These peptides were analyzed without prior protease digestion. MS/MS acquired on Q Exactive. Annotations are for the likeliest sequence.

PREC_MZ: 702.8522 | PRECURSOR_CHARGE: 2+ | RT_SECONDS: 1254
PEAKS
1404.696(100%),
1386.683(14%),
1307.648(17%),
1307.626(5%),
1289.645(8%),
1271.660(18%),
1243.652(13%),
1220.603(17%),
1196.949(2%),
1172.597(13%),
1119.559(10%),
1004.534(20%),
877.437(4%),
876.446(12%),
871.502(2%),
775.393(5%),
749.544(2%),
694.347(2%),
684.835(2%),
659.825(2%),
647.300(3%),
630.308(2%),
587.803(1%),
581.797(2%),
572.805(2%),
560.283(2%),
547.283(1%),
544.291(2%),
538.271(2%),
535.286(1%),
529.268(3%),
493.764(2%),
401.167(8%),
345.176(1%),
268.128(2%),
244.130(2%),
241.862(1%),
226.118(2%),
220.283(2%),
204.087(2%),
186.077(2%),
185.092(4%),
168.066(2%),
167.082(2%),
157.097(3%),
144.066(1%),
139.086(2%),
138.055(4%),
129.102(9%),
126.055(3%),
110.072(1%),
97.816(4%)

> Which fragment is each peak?
157.097	a2
167.082	b2-H2O
185.092	b2
244.130	DK internal
268.128	b3-H2O
345.176	TDK internal
401.167	b4
493.764	y8-H2O(2+)
529.268	b5
560.283	y9(2+)
630.308	b6
647.300	y5
694.347	p-NH3(2+)
775.393	y6
876.446	y7
1004.534	y8
1119.559	y9
1172.597	b10
1220.603	y10
1271.660	b11
1289.645	y11-H2O
1307.648	y11
1404.696	p

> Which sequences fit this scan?
PSTDKTKREEVD (very high, 99%)